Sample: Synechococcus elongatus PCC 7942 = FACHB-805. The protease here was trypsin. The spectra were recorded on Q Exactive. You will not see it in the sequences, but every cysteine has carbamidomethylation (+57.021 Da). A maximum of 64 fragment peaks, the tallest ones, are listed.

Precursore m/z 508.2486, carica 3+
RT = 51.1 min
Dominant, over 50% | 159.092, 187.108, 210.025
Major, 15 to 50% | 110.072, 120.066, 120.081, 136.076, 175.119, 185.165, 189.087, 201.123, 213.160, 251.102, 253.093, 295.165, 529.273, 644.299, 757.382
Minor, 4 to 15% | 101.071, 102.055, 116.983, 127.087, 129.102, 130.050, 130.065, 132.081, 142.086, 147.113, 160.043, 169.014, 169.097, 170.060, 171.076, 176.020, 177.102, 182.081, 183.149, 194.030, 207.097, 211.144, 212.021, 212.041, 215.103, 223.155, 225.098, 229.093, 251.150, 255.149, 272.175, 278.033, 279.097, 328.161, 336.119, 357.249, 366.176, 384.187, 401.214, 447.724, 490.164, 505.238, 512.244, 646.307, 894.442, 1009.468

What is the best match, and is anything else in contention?
1. DVWLDHLDQPER | 0.99

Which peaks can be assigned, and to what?
175.119 y1 +R; 401.214 y3 +PE; 529.273 y4 +Q; 644.299 y5 +D; 757.382 y6 +L; 894.442 y7 +H; 447.724 y7++; 1009.468 y8 +D; 505.238 y8++; 215.103 b2 +DV; 384.187 y3-NH3; 512.244 y4-NH3; 646.307 y10-NH3++; 187.108 a2; 366.176 LDH internal; 101.071 Imm-Q; 102.055 Imm-E; 110.072 Imm-H; 159.092 Imm-W

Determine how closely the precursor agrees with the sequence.
Taking 508.2477 as the calculated m/z, the error equals +1.8 ppm.

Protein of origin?
Phenylalanine--tRNA ligase beta subunit (pheT, P74764), residues 696 to 707 (other genes whose proteins hold it: 1).